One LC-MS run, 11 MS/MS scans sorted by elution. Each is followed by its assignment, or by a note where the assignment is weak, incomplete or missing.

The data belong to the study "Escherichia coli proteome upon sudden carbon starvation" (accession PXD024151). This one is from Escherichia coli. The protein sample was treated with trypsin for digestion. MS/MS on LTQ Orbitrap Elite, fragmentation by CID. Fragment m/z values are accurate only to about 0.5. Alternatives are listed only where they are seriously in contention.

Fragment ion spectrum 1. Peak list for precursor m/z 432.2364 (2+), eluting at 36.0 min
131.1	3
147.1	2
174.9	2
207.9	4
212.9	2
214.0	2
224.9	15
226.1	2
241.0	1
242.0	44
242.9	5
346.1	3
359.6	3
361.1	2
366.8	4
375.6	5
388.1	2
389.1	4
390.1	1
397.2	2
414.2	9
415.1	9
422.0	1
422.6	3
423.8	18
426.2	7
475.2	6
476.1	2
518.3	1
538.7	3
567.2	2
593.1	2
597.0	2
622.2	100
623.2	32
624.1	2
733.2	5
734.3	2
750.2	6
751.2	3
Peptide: IQFEQAK - 0.99
What each peak is: 147.1 (y1 +K), 346.1 (y3 +QA), 475.2 (y4 +E), 622.2 (y5 +F), 750.2 (y6 +Q), 375.6 (y6^2), 242.0 (b2 +IQ), 389.1 (b3 +F), 733.2 (y6-NH3), 224.9 (b2-NH3), 214.0 (a2), 423.8 (p-NH3^2), 390.1 (b3 isotope), 476.1 (y4 isotope), 623.2 (y5 isotope), 734.3 (y6-NH3 isotope), 751.2 (y6 isotope)

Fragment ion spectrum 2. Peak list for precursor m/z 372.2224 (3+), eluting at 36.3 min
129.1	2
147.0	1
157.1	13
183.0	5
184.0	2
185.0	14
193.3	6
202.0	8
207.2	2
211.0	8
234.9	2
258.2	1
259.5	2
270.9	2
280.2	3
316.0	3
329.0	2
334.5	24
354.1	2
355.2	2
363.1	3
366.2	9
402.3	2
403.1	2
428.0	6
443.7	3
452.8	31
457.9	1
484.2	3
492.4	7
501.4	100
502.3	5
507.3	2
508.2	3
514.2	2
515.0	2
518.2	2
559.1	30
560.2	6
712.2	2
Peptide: LPTLTADQKK - 0.99
What each peak is: 518.2 (y4), 452.8 (y8^2), 501.4 (y9^2 +P), 334.5 (y9^3), 211.0 (b2 +LP), 157.1 (b3^2 +T), 366.2 (p-H2O^3)

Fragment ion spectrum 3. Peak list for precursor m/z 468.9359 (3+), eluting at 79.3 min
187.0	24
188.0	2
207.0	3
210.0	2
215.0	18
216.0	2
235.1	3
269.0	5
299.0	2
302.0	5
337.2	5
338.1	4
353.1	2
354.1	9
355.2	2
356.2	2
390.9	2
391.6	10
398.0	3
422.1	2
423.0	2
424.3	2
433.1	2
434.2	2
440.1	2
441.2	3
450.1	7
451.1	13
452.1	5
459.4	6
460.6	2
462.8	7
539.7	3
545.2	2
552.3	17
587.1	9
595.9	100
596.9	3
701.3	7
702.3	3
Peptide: TLSPYLQEVAKR - 0.90
What each peak is: 595.9 (y10^2), 215.0 (b2 +TL), 587.1 (y10-H2O^2), 391.6 (y10-H2O^3), 187.0 (a2)

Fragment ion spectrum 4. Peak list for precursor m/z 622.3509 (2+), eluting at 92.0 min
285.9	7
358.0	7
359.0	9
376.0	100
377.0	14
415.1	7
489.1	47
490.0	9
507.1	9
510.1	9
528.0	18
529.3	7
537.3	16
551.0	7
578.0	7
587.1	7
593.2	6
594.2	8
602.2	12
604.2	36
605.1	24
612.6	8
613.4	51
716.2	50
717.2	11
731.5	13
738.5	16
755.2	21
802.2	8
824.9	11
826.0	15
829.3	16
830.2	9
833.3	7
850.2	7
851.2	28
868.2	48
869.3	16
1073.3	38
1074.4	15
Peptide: AVDELNLITQK - 0.99
What each peak is: 376.0 (y3 +TQK), 489.1 (y4 +I), 602.2 (y5 +L), 716.2 (y6 +N), 829.3 (y7 +L), 1073.3 (y9 +DE), 537.3 (y9^2), 587.1 (y10^2 +V), 285.9 (b3 +AVD), 528.0 (b5 +EL), 755.2 (b7 +NL), 868.2 (b8 +I), 358.0 (y3-H2O), 510.1 (b5-H2O), 850.2 (b8-H2O), 851.2 (b8-NH3), 359.0 (y3-NH3 or y6^2), 613.4 (p-H2O^2), 377.0 (y3 isotope), 490.0 (y4 isotope), 717.2 (y6 isotope), 830.2 (y7 isotope), 869.3 (b8 isotope), 1074.4 (y9 isotope)

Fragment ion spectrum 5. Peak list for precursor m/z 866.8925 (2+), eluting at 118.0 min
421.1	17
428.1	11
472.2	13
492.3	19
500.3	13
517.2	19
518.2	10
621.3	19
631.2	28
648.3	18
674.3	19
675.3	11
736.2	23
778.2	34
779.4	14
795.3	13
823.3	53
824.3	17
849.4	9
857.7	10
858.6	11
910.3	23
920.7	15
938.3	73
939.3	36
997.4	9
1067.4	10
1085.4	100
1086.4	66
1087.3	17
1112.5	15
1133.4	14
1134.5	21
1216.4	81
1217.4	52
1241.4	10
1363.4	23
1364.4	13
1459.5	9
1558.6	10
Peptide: ALANFMFDSDEAM(ox)VR - 0.99
What each peak is: 421.1 (y3 +M(ox)VR), 492.3 (y4 +A), 621.3 (y5 +E), 736.2 (y6 +D), 823.3 (y7 +S), 938.3 (y8 +D), 1085.4 (y9 +F), 1216.4 (y10 +M), 1363.4 (y11 +F), 517.2 (b5), 648.3 (b6 +M), 795.3 (b7 +F), 910.3 (b8 +D), 997.4 (b9 +S), 1112.5 (b10 +D), 1241.4 (b11 +E), 1459.5 (b13 +AM(ox)), 1558.6 (b14 +V), 1067.4 (y9-H2O), 500.3 (b5-NH3), 631.2 (b6-NH3), 778.2 (b7-NH3), 857.7 (p-H2O^2), 779.4 (b7-NH3 isotope), 824.3 (y7 isotope), 939.3 (y8 isotope), 1086.4 (y9 isotope), 1217.4 (y10 isotope), 1364.4 (y11 isotope)

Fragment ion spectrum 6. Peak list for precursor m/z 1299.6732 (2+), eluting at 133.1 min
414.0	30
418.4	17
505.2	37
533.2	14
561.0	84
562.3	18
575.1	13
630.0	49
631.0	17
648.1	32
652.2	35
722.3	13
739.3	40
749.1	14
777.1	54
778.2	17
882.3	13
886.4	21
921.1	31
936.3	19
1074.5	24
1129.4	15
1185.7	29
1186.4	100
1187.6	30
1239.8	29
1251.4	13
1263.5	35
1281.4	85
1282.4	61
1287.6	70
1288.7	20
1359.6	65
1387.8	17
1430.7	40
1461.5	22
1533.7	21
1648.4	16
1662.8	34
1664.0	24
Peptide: LNPGQQQAVEFVTGPC(cam)LVLAGAGSGK - 0.60
What each peak is: 1129.4 (y12), 1186.4 (y13 +G), 1287.6 (y14 +T), 1533.7 (y16 +FV), 1662.8 (y17 +E), 936.3 (b9), 749.1 (b7-NH3), 1288.7 (y14 isotope)

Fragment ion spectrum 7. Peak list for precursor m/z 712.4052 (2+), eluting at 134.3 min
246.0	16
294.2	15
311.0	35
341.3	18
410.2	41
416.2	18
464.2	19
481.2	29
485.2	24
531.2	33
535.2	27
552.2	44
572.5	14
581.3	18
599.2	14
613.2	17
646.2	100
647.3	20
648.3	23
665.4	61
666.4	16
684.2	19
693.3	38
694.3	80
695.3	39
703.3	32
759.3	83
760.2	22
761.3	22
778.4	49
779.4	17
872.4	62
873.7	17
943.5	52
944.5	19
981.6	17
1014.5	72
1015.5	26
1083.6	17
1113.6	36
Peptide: NPVVAALLDDGLAR - 0.99
What each peak is: 246.0 (y2 +AR), 416.2 (y4 +GL), 531.2 (y5 +D), 646.2 (y6 +D), 759.3 (y7 +L), 872.4 (y8 +L), 943.5 (y9 +A), 1014.5 (y10 +A), 1113.6 (y11 +V), 311.0 (b3 +NPV), 410.2 (b4 +V), 481.2 (b5 +A), 552.2 (b6 +A), 665.4 (b7 +L), 778.4 (b8 +L), 294.2 (b3-NH3), 464.2 (b5-NH3), 535.2 (b6-NH3), 648.3 (b7-NH3), 703.3 (p-H2O^2), 666.4 (b7 isotope), 760.2 (y7 isotope), 779.4 (b8 isotope), 944.5 (y9 isotope), 1015.5 (y10 isotope)

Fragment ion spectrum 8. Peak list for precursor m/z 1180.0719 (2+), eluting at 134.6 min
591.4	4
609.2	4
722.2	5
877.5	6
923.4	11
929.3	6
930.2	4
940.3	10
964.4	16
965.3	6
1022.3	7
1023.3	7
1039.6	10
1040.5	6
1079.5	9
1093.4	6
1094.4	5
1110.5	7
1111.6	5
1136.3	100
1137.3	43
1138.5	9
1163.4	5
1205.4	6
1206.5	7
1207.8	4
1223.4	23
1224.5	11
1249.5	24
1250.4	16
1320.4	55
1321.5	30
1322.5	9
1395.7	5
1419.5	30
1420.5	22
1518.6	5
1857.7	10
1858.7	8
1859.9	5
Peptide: WDLSPQNVVAIGDSGNDAEMLK - 0.90
What each peak is: 591.4 (y5), 877.5 (y8 +GND), 964.4 (y9 +S), 1079.5 (y10 +D), 1136.3 (y11 +G), 1249.5 (y12 +I), 1320.4 (y13 +A), 1419.5 (y14 +V), 1518.6 (y15 +V), 1857.7 (y18 +PQN), 929.3 (y18^2), 940.3 (b8), 1039.6 (b9 +V), 1110.5 (b10 +A), 1223.4 (b11 +I), 1395.7 (b13 +GD), 923.4 (b8-NH3), 1022.3 (b9-NH3), 1093.4 (b10-NH3), 1205.4 (b11-H2O), 1206.5 (b11-NH3), 965.3 (y9 isotope), 1040.5 (b9 isotope), 1094.4 (b10-NH3 isotope), 1111.6 (b10 isotope), 1137.3 (y11 isotope), 1224.5 (b11 isotope), 1250.4 (y12 isotope), 1321.5 (y13 isotope), 1420.5 (y14 isotope), 1858.7 (y18 isotope)

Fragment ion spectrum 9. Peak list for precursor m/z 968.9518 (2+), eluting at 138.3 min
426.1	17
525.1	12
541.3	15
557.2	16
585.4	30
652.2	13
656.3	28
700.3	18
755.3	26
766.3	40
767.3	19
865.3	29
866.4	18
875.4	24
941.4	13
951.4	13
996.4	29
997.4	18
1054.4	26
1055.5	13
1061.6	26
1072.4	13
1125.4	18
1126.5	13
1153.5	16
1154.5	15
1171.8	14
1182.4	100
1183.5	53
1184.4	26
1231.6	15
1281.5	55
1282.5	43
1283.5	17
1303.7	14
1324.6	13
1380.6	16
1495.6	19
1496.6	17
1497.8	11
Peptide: MPNVDVVGEMVNTMSASR - 0.99
What each peak is: 652.2 (y6), 766.3 (y7 +N), 865.3 (y8 +V), 996.4 (y9 +M), 1125.4 (y10 +E), 1182.4 (y11 +G), 1281.5 (y12 +V), 1380.6 (y13 +V), 1495.6 (y14 +D), 557.2 (b5), 656.3 (b6 +V), 755.3 (b7 +V), 941.4 (b9 +GE), 1072.4 (b10 +M), 1054.4 (b10-H2O), 1153.5 (b11-H2O), 767.3 (y7 isotope), 866.4 (y8 isotope), 997.4 (y9 isotope), 1055.5 (b10-H2O isotope), 1126.5 (y10 isotope), 1154.5 (b11-H2O isotope), 1183.5 (y11 isotope), 1282.5 (y12 isotope), 1496.6 (y14 isotope)

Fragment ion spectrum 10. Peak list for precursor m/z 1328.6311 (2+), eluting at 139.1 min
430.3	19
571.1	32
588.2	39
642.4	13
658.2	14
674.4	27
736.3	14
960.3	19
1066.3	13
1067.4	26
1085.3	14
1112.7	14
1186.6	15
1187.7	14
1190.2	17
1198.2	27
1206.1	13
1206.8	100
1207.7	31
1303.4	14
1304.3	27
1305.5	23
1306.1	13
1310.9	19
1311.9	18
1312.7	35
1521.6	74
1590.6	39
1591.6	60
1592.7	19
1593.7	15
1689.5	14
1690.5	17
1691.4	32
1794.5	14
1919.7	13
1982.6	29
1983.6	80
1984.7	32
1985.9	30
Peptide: MIPFNAPPVVGTELDYM(ox)QSAMGSGK - 0.65 / MIPFNAPPVVGTELDYMQSAM(ox)GSGK - 0.25
What each peak is, taking the likeliest candidate: 1190.2 (y11), 1303.4 (y12 +L), 1590.6 (y15 +GTE), 1689.5 (y16 +V), 1982.6 (y19 +PPV), 1206.8 (y23^2), 674.4 (b6), 1066.3 (b10), 1690.5 (y16 isotope)

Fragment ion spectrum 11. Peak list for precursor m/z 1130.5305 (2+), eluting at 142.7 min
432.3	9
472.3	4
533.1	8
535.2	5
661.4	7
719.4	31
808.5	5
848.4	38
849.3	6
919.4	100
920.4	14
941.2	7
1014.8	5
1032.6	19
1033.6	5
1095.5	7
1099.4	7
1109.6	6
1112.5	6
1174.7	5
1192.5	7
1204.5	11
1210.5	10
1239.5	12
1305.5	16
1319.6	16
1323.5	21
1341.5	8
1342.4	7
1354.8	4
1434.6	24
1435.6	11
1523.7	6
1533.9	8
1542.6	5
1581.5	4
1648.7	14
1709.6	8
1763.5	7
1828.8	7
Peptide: FTTFDDVDDATIAEWTGLSR - 0.99
What each peak is: 432.3 (y4), 533.1 (y5 +T), 719.4 (y6 +W), 848.4 (y7 +E), 919.4 (y8 +A), 1032.6 (y9 +I), 1204.5 (y11 +AT), 1319.6 (y12 +D), 1434.6 (y13 +D), 1533.9 (y14 +V), 1648.7 (y15 +D), 941.2 (b8), 1341.5 (b12), 1828.8 (b16), 808.5 (b7-H2O), 1109.6 (b10-H2O), 1210.5 (b11-H2O), 1323.5 (b12-H2O), 1523.7 (b14-H2O), 1709.6 (b15-H2O), 1099.4 (a10), 849.3 (y7 isotope), 920.4 (y8 isotope), 1033.6 (y9 isotope), 1342.4 (b12 isotope), 1435.6 (y13 isotope)